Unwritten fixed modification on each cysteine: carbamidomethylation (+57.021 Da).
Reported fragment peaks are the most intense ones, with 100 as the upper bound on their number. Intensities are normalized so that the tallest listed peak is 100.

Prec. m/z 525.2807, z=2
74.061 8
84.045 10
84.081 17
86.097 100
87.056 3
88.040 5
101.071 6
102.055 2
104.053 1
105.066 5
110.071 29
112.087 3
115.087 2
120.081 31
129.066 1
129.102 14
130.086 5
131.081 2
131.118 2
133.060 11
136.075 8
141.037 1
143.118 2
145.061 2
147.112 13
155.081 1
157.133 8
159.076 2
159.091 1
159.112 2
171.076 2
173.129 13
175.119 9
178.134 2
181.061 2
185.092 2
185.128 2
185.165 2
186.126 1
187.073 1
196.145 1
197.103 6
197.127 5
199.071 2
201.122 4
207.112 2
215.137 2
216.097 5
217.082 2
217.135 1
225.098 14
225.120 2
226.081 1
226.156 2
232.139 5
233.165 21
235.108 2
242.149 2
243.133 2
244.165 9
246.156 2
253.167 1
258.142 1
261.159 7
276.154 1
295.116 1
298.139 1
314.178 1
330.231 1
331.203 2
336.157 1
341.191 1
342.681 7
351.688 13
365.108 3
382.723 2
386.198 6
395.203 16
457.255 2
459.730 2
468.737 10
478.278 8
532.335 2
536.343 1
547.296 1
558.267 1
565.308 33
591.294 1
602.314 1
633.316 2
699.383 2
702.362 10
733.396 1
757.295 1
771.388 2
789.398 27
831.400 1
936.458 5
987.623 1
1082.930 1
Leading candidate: IFSHSFVGR
Confidence in the match: 0.99
Modifications: none
Elemental formula: C49H72N14O12
Monoisotopic mass: 1048.5454 Da
Error: +1.4 ppm
Organism: Mus musculus
Matched peaks: imm(L/I) at 86.097, y5 at 565.308, imm(F) at 120.081, imm(H) at 110.071, y7 at 789.398, a2 at 233.165, y7²⁺ at 395.203, int(SH) at 225.098, y6²⁺ at 351.688, y8²⁺ at 468.737, y6 at 702.362, y1 at 175.119, y4 at 478.278, b2 at 261.159, y6-H2O²⁺ at 342.681, int(SH-CO) at 197.103, y7-H2O²⁺ at 386.198, y8 at 936.458, y2 at 232.139, imm(R-NH3) at 112.087, int(FS) at 235.108, y3 at 331.203, b4²⁺ at 243.133, y8-H2O²⁺ at 459.730, y7-H2O at 771.388, int(FS-CO) at 207.112, y3-NH3 at 314.178, y5-H2O at 547.296

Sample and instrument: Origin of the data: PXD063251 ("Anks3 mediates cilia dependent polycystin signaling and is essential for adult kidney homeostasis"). Sample origin: Mus musculus. Sample conditions: strain: Pkd1 flox/flox; Pax8rtTA; TetOCre; material: primary kidney cell culture; extract: anti-Anks3 immunoprecipitate, 75 kDa gel band. Digestion of the proteins employed trypsin. Mass spectrometer used: Q Exactive Plus.